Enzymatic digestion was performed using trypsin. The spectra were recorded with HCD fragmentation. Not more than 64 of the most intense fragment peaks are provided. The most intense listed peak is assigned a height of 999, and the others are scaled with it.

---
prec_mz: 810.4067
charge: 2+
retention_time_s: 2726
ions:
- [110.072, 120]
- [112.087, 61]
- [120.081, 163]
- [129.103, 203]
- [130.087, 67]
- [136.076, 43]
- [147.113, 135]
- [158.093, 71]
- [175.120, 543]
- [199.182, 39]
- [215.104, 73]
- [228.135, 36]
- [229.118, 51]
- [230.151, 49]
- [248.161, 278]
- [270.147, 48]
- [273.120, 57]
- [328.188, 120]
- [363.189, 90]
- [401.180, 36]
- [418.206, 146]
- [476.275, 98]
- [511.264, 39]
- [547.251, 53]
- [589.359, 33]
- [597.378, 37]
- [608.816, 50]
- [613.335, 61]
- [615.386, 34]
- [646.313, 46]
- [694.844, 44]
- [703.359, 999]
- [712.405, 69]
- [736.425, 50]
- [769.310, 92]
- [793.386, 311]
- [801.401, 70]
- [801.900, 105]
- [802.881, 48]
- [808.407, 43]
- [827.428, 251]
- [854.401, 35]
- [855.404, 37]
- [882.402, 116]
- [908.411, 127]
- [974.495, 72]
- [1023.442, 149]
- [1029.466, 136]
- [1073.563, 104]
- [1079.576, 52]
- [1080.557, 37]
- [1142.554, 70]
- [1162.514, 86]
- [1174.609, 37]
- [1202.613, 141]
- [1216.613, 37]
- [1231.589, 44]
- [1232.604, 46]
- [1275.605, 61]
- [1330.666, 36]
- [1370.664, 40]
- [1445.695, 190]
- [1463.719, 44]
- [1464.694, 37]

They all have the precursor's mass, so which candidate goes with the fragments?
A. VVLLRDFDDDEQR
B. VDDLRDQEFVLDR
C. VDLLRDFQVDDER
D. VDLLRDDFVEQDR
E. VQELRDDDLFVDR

VDLLRDDFVEQDR, candidate D. Tally of matched b and y ions: 4 for A, 5 for B, 9 for C, 18 for D and 5 for E.

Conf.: 0.99
Annotation: 175.120 -> y1, 418.206 -> y3, 547.251 -> y4, 646.313 -> y5, 793.386 -> y6, 908.411 -> y7, 1023.442 -> y8, 703.359 -> y11++, 215.104 -> b2, 328.188 -> b3, 597.378 -> b5, 712.405 -> b6, 827.428 -> b7, 974.495 -> b8, 1073.563 -> b9, 1202.613 -> b10, 1330.666 -> b11, 1445.695 -> b12, 158.093 -> y1-NH3, 273.120 -> y2-NH3, 401.180 -> y3-NH3, 1162.514 -> y9-NH3, 1275.605 -> y10-NH3, 694.844 -> y11-NH3++, 1174.609 -> a10, 801.401 -> precursor-H2O++, 801.900 -> precursor-NH3++, 229.118 -> int(DL), 112.087 -> R-NH3 immonium, 120.081 -> F immonium